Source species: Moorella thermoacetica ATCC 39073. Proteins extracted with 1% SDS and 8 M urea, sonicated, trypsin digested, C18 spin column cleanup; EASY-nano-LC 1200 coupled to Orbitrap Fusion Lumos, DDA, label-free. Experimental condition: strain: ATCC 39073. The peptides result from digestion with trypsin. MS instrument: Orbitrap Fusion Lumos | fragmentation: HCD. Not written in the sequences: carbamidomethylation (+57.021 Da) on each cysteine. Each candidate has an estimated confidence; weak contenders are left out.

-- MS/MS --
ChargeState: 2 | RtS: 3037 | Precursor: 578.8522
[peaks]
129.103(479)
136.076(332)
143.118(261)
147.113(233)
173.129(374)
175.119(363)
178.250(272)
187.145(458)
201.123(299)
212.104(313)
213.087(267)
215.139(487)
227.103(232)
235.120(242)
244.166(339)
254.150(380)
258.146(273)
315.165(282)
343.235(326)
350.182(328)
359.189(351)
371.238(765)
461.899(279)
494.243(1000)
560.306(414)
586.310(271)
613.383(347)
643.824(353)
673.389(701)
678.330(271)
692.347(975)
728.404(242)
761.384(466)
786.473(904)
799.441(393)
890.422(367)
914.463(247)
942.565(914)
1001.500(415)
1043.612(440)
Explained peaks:
147.113: y1 +K
560.306: y5
673.389: y6 +L
786.473: y7 +I
942.565: y9 +GV
1043.612: y10 +T
215.139: b2 +IT
129.103: y1-H2O
254.150: b3-H2O
187.145: a2
244.166: a3
258.146: internal TGV
Leading candidate: ITGVILADQVK
Probability correct: 0.99
Mods: none
Calculated mass: 1155.6863 Da
Share of listed intensity explained: 36%
Neutral mass: 1155.690 Da
Order taken from the database: G3-V4, A7-V10
Probable second peptide in the scan: LPNIPHASVPDGLSDADNKPVR, 4+, precursor 578.81. Ions: y1 175.119, y3 371.238, y5 613.383, y6 728.404, y7 799.441, y9 1001.500